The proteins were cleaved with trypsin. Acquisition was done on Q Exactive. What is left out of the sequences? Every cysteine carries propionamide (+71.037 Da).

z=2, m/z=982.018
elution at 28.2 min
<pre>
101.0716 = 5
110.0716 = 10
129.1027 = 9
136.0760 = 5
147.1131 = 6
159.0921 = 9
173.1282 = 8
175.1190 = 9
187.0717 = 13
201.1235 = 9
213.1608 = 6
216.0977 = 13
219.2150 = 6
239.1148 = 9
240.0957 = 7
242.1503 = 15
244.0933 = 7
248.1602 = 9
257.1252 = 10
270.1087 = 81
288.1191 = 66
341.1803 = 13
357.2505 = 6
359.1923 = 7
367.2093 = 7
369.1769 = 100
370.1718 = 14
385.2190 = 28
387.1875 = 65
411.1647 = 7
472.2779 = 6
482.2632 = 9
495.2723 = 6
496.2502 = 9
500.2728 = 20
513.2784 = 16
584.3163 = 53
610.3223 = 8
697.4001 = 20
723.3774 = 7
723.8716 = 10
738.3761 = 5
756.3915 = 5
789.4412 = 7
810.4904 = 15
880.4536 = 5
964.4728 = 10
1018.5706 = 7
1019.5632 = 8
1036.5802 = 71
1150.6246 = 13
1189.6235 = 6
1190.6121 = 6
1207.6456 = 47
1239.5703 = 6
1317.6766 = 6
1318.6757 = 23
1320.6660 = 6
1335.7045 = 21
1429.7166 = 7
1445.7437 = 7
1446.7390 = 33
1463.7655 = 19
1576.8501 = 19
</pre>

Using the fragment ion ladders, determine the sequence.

The precursor ion at m/z 982.018 carries charge 2+, so its neutral mass is 1962.021 Da.

The y series is read from the C-terminus and starts from water plus a proton (19.018):
y1 147.1131: +128.0953 = K
y2 248.1602: +101.0471 = T
y3 385.2190: +137.0588 = H
y4 513.2784: +128.0594 = Q
y5 584.3163: +71.0379 = A
y6 697.4001: +113.0838 = L/I
y7 810.4904: +113.0903 = L/I
y9 1036.5802: +226.0898 = maybe E + P; order not shown
y10 1150.6246: +114.0444 = N
y11 1207.6456: +57.0210 = G
y12 1335.7045: +128.0589 = Q
y13 1463.7655: +128.0610 = Q
y14 1576.8501: +113.0846 = L/I
From the final y ion to the full peptide (MH+): 386.18 = a stretch that the mass alone does not identify

b series (read from the N-terminus; start 1.007, a proton):
b ion 187.0717: +186.0644 = maybe W, or A + D, or E + G; order not shown
b ion 288.1191: +101.0474 = T
b ion 387.1875: +99.0684 = V
b ion 500.2728: +113.0853 = L/I
b ion 756.3915: +256.1187 = possibly Q + Q

Combined: [gap 186.0644]TVLQQGN[gap 226.0898]LLAQHTK. These steps give only the mass of each gap. L = Leu or Ile.

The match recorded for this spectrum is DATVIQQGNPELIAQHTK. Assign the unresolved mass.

DA weighs 186.064, for the gap of 186.0644.
PE weighs 226.095, for the gap of 226.0898.
Total: 1962.017 Da calculated, 1962.021 Da from the precursor.

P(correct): 99%
Fragment matches: [(101.0716, "imm. Q"), (110.0716, "imm. H"), (129.1027, "y1-H2O"), (147.1131, "y1"), (173.1282, "int TV-CO"), (187.0717, "b2"), (201.1235, "int TV"), (213.1608, "int VI"), (239.1148, "int HT"), (242.1503, "int IQ"), (248.1602, "y2"), (257.1252, "int QQ"), (270.1087, "b3-H2O"), (288.1191, "b3"), (359.1923, "a4"), (367.2093, "y3-H2O"), (369.1769, "b4-H2O"), (385.2190, "y3"), (387.1875, "b4"), (472.2779, "a5"), (482.2632, "b5-H2O"), (495.2723, "y4-H2O"), (496.2502, "y4-NH3"), (500.2728, "b5"), (513.2784, "y4"), (584.3163, "y5"), (610.3223, "b6-H2O"), (697.4001, "y6"), (723.3774, "y13-H2O(2+)"), (723.8716, "y13-NH3(2+)"), (738.3761, "b7-H2O"), (756.3915, "b7"), (810.4904, "y7"), (1018.5706, "y9-H2O"), (1019.5632, "y9-NH3"), (1036.5802, "y9"), (1150.6246, "y10"), (1190.6121, "y11-NH3"), (1207.6456, "y11"), (1318.6757, "y12-NH3"), (1335.7045, "y12"), (1445.7437, "y13-H2O"), (1446.7390, "y13-NH3"), (1463.7655, "y13"), (1576.8501, "y14")]